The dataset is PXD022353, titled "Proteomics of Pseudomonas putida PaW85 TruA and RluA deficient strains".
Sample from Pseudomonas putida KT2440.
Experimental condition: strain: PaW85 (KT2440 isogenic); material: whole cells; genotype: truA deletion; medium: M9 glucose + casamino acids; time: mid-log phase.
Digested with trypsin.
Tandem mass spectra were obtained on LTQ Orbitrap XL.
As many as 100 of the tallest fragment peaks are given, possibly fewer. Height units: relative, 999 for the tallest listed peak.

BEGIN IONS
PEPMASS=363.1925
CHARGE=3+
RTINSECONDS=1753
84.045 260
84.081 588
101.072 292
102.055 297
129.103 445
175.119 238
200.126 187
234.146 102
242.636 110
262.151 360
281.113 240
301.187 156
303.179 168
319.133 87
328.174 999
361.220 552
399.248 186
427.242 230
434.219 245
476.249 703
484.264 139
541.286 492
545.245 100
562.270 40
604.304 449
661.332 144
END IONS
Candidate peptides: {"RGNVGGADVSR": "99%"}
PTMs: none; Chemical formula: C42H74N18O16; Theoretical neutral mass: 1086.5530 Da; Share of listed intensity explained: 59%; Backbone bonds with an ion: 8 of 10; Protein's organism: Pseudomonas putida; Order not fixed by the main ion series: R1-N3
Explained peaks: 175.119 = y1 | 242.636 = b5++ | 262.151 = y2 | 328.174 = b3 | 361.220 = y3 | 399.248 = a4 | 427.242 = b4 | 476.249 = y4 | 484.264 = b5 | 541.286 = b6 | 604.304 = y6 | 661.332 = y7